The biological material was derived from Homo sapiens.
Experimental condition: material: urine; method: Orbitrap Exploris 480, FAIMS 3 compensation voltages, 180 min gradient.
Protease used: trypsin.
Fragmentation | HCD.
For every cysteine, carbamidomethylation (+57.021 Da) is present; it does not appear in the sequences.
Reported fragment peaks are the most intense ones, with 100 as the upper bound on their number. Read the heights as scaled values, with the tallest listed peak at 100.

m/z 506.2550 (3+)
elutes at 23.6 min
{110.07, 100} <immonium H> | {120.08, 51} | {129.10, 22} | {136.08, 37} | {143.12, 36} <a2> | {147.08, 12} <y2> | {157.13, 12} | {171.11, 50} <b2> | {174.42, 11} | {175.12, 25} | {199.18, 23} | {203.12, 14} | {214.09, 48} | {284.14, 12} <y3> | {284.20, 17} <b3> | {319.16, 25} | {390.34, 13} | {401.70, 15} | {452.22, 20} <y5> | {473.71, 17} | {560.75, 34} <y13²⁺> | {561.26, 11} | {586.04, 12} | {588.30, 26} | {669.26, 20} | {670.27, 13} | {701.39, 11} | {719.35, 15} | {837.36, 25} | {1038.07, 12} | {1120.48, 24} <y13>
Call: VALLSGGGSGHEPAHAG
Confidence: highly likely, 90%
Molecular formula: C64H101N21O22
Calculated mass: 1515.7430 Da
Matched intensity: 40%
Bond coverage: 6 of 16
Source protein: Triokinase/FMN cyclase (TKFC, Q3LXA3)
Neutral mass: 1515.743 Da
Order not shown by the fragments: V1-A2, S5-E12, P13-A14, A16-G17